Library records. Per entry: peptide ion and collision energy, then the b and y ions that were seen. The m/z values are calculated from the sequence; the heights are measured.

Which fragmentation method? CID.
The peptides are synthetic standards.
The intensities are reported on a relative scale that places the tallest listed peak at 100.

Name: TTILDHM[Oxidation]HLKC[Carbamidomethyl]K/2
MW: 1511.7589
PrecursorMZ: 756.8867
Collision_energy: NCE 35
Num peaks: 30
307.14 45 y2
316.19 8 b3
341.18 2 b6²⁺
414.70 1 b7²⁺
416.71 3 y6²⁺
429.27 4 b4
435.24 17 y3
483.23 3 b8²⁺
485.24 20 y7²⁺
539.77 3 b9²⁺
542.75 6 y8²⁺
544.30 35 b5
548.32 16 y4
599.30 25 y9²⁺
603.82 11 b10²⁺
655.84 22 y10²⁺
681.36 16 b6
683.83 24 b11²⁺
685.38 29 y5
706.36 14 y11²⁺
828.39 10 b7
832.42 12 y6
965.45 15 b8
969.48 100 y7
1078.54 35 b9
1084.50 19 y8
1197.59 11 y9
1206.63 33 b10
1310.67 1 y10
1366.66 1 b11

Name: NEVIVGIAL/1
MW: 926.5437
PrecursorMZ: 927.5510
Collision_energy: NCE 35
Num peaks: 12
316.22 1 y3
343.16 7 b3
373.24 1 y4
456.25 6 b4
472.31 8 y5
555.31 14 b5
585.40 4 y6
612.34 17 b6
684.47 2 y7
725.42 91 b7
796.46 100 b8
813.51 1 y8

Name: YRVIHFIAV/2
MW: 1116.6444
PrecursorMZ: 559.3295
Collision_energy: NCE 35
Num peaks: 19
189.12 2 y2
302.21 1 y3
320.17 1 b2
335.20 6 b5²⁺
350.21 1 y6²⁺
408.73 54 b6²⁺
419.24 1 b3
449.28 2 y4
465.27 82 b7²⁺
477.80 1 y8²⁺
500.79 100 b8²⁺
532.32 6 b4
586.33 3 y5
669.38 14 b5
699.42 1 y6
798.49 1 y7
816.45 10 b6
929.54 6 b7
1000.57 1 b8

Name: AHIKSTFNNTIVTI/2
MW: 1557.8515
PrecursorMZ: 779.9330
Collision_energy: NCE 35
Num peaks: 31
233.15 2 y2
322.19 7 b3
332.22 3 y3
393.22 1 b7²⁺
445.30 1 y4
450.24 2 b8²⁺
450.28 2 b4
507.26 1 b9²⁺
537.31 1 b5
546.35 1 y5
557.79 11 b10²⁺
614.33 26 b11²⁺
619.34 1 y11²⁺
638.36 5 b6
660.39 1 y6
663.86 100 b12²⁺
675.89 1 y12²⁺
714.39 63 b13²⁺
744.41 3 y13²⁺
785.43 3 b7
899.47 6 b8
921.50 2 y8
1013.52 5 b9
1022.55 1 y9
1109.58 2 y10
1114.56 7 b10
1227.65 23 b11
1237.68 3 y11
1326.72 10 b12
1350.76 4 y12
1427.76 1 b13

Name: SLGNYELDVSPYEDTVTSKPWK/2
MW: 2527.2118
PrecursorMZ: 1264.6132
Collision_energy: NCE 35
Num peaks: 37
372.19 1 b4
430.24 10 y3
535.25 2 b5
558.34 3 y4
645.37 5 y5
664.29 2 b6
677.34 1 y11²⁺
746.42 13 y6
777.38 3 b7
818.91 1 y14²⁺
845.49 3 y7
876.43 3 y15²⁺
892.40 10 b8
946.54 21 y8
991.47 11 b9
1061.56 17 y9
1078.51 14 b10
1079.02 14 y18²⁺
1098.52 1 b20²⁺
1136.04 2 y19²⁺
1175.56 1 b11
1190.61 6 y10
1191.56 3 b21²⁺
1338.62 1 b12
1353.67 4 y11
1450.72 74 y12
1467.66 2 b13
1537.75 100 y13
1582.69 8 b14
1636.82 42 y14
1683.74 1 b15
1751.85 29 y15
1782.81 3 b16
1864.93 15 y16
1883.85 1 b17
1970.89 2 b18
1993.98 6 y17

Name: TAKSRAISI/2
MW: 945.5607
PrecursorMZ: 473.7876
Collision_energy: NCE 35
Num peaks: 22
132.10 1 y1
173.09 15 b2
219.13 17 y2
272.66 1 b5²⁺
280.18 1 y5²⁺
301.19 2 b3
308.18 3 b6²⁺
332.22 1 y3
364.72 27 b7²⁺
387.75 100 y7²⁺
388.22 100 b4
403.26 1 y4
408.24 27 b8²⁺
423.26 19 y8²⁺
544.32 3 b5
559.36 7 y5
615.36 5 b6
646.39 56 y6
728.44 28 b7
774.48 27 y7
815.47 3 b8
845.52 1 y8

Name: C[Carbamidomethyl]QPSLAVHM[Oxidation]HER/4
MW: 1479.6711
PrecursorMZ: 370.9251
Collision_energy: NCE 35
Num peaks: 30
175.12 3 y1
196.76 1 y4³⁺
221.11 1 y3²⁺
242.44 4 y5³⁺
275.47 3 y6³⁺
289.10 8 b2
294.63 2 y4²⁺
299.14 15 y7³⁺
304.16 2 y2
336.84 9 y8³⁺
363.16 16 y5²⁺
365.85 1 y9³⁺
386.15 2 b3
393.18 2 b10³⁺
398.20 40 y10³⁺
412.70 24 y6²⁺
441.22 9 y3
447.22 9 b8²⁺
448.21 100 y7²⁺
473.18 17 b4
504.76 18 y8²⁺
520.74 1 b9²⁺
548.27 3 y9²⁺
586.27 7 b5
588.26 2 y4
589.27 1 b10²⁺
596.80 1 y10²⁺
657.30 2 b6
725.31 1 y5
756.37 1 b7

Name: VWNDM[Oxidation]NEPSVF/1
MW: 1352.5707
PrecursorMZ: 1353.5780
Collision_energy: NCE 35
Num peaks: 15
400.20 1 b3
449.24 4 y4
515.22 2 b4
578.28 1 y5
662.26 3 b5
692.33 2 y6
776.30 6 b6
839.36 5 y7
905.35 83 b7
954.39 3 y8
1002.40 5 b8
1068.43 8 y9
1089.43 13 b9
1188.50 100 b10
1254.51 2 y10

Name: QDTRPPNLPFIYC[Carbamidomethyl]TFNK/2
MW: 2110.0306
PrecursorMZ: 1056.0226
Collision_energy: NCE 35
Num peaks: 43
345.14 1 b3
408.22 1 y3
501.24 2 b4
509.27 1 y4
510.27 1 b9²⁺
546.76 1 y8²⁺
583.80 1 b10²⁺
595.29 1 y9²⁺
598.29 1 b5
640.34 1 b11²⁺
669.30 3 y5
695.35 1 b6
721.88 1 b12²⁺
757.38 1 y12²⁺
801.89 1 b13²⁺
805.91 1 y13²⁺
809.39 1 b7
832.37 6 y6
852.41 1 b14²⁺
883.96 2 y14²⁺
922.47 5 b8
925.95 4 b15²⁺
934.48 100 y15²⁺
945.45 2 y7
982.97 7 b16²⁺
991.99 8 y16²⁺
1019.53 1 b9
1092.52 1 y8
1166.60 2 b10
1189.57 5 y9
1279.68 5 b11
1302.66 1 y10
1416.70 1 y11
1442.74 3 b12
1513.75 1 y12
1602.77 1 b13
1610.80 5 y13
1703.82 1 b14
1766.90 1 y14
1850.89 1 b15
1867.95 1 y15
1964.93 1 b16
1982.98 1 y16

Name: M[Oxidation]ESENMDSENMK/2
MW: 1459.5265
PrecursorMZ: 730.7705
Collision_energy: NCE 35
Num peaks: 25
277.09 27 b2
278.15 6 y2
362.15 1 y6²⁺
364.12 11 b3
392.20 16 y3
484.69 2 y8²⁺
493.16 11 b4
521.24 13 y4
549.22 1 y9²⁺
592.73 6 y10²⁺
607.20 11 b5
608.27 55 y5
657.25 7 y11²⁺
723.30 80 y6
738.24 3 b6
853.27 26 b7
854.34 43 y7
940.30 6 b8
968.38 68 y8
1069.34 10 b9
1097.42 42 y9
1183.39 10 b10
1184.46 100 y10
1313.50 7 y11
1314.43 15 b11

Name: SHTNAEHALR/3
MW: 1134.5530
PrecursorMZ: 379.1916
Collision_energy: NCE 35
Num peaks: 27
113.05 1 b2²⁺
175.12 6 y1
180.12 1 y3²⁺
225.10 32 b2
248.65 20 y4²⁺
256.12 1 b5²⁺
288.20 9 y2
313.17 4 y5²⁺
320.64 3 b6²⁺
326.15 5 b3
348.69 5 y6²⁺
359.24 24 y3
389.17 9 b7²⁺
405.71 10 y7²⁺
424.69 6 b8²⁺
440.19 6 b4
456.24 100 y8²⁺
481.23 8 b9²⁺
496.30 17 y4
511.23 7 b5
524.77 3 y9²⁺
625.34 1 y5
640.27 5 b6
696.38 3 y6
777.33 1 b7
810.42 1 y7
848.36 1 b8

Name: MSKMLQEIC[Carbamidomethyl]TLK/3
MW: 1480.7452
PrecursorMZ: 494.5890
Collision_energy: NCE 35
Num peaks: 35
147.11 1 y1
174.09 1 b3²⁺
181.13 1 y3²⁺
219.08 2 b2
239.61 1 b4²⁺
260.20 1 y2
261.14 1 y4²⁺
296.15 1 b5²⁺
317.68 3 y5²⁺
347.17 1 b3
360.18 8 b6²⁺
361.24 3 y3
382.20 1 y6²⁺
424.70 5 b7²⁺
446.23 2 y7²⁺
481.25 2 b8²⁺
502.78 1 y8²⁺
521.28 18 y4
561.26 1 b9²⁺
568.30 1 y9²⁺
591.30 4 b5
611.79 1 b10²⁺
632.34 14 y10²⁺
634.36 14 y5
668.33 9 b11²⁺
675.86 100 y11²⁺
719.36 3 b6
763.40 22 y6
848.40 5 b7
891.46 1 y7
961.48 1 b8
1004.54 1 y8
1121.52 1 b9
1135.58 1 y9
1222.56 1 b10